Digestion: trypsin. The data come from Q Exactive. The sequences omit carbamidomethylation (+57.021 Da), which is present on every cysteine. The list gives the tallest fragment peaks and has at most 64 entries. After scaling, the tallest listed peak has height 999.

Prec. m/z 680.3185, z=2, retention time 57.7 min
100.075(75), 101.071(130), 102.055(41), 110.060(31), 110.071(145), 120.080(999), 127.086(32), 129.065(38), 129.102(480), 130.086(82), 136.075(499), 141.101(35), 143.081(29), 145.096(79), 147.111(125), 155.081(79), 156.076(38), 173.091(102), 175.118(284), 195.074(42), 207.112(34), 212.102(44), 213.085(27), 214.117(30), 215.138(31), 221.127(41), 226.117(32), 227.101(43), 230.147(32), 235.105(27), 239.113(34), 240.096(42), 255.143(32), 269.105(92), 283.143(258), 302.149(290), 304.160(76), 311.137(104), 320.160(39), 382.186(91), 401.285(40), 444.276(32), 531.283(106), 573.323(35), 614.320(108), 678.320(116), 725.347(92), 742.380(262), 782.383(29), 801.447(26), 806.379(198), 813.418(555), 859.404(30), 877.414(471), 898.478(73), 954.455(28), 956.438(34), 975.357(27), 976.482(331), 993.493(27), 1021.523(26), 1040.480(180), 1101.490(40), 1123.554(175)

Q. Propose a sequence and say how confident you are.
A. ATFYAQM[Oxidation]NLER (0.99)

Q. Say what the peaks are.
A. 101.07 immonium Q, 102.06 immonium E, 120.08 immonium F, 136.08 immonium Y, 145.10 a2, 155.08 b2-H2O, 173.09 b2, 175.12 y1, 207.11 int(YA-CO), 235.11 int(YA), 283.14 int(FY-CO), 302.15 b3-H2O, 304.16 y2, 311.14 int(FY), 320.16 b3, 531.28 y4, 614.32 y5-CH4SO, 678.32 y5, 742.38 y6-CH4SO, 806.38 y6, 813.42 y7-CH4SO, 859.40 y7-H2O, 877.41 y7, 976.48 y8-CH4SO, 1040.48 y8, 1123.55 y9-CH4SO

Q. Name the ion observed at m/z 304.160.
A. m/z 304.160 is labelled y2, which refers to the last 2 residues (ER), charge 1+.